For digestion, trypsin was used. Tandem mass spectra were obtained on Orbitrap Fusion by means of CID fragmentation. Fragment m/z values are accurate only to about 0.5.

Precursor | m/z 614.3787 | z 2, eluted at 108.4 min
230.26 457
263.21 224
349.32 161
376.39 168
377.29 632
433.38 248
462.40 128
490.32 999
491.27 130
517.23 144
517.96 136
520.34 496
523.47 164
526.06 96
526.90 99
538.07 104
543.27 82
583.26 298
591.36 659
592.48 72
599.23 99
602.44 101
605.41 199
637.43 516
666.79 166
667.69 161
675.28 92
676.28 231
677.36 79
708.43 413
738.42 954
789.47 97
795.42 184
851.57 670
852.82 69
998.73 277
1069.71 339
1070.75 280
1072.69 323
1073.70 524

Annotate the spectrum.
a1	349.32
y1	376.39
b1	377.29
y2	433.38
a2	462.40
b2	490.32
b2 13C	491.27
y3	520.34
y4	591.36
y4 13C	592.48
parent-H2O(2+)	605.41
b3	637.43
b4	708.43
y5	738.42
b5	795.42
y6	851.57

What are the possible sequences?
(tmt)-FLFASGK(tmt) (very high, 99%)